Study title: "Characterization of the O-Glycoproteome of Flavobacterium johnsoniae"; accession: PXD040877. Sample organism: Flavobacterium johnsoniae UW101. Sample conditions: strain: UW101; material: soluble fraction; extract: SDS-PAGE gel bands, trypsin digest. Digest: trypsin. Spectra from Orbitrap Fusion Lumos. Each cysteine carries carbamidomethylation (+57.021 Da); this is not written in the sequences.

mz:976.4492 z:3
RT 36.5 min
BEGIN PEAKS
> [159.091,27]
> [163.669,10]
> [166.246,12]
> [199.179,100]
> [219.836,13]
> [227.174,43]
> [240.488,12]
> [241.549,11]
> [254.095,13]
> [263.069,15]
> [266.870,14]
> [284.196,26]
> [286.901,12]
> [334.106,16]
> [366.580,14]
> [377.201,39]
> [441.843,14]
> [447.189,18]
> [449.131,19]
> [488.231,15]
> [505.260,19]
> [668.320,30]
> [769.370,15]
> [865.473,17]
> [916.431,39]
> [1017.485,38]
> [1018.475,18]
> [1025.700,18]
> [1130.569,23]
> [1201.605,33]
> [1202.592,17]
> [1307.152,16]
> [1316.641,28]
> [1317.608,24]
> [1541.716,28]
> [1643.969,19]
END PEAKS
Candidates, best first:
  ILGEM(ox)DWAQQAQSHDALTFTYQTEK [0.90]
Molecular formula: C128H191N33O44S
Bond coverage: 11 of 24
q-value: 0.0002
Source protein: Alginate export domain-containing protein (Fjoh_4630, A5FAZ5)
Neutral mass: 2926.326 Da
Residues whose order the peaks leave open: E4-H14, T23-K25
Peaks accounted for:
159.091: immonium W
199.179: a2
227.174: b2
263.069: int(M(ox)D)
284.196: b3
334.106: int(GEM(ox))
377.201: y3
447.189: int(LGEM(ox))
449.131: int(GEM(ox)D)
488.231: y4-NH3
505.260: y4
668.320: y5
769.370: y6
916.431: y7
1017.485: y8
1130.569: y9
1201.605: y10
1316.641: y11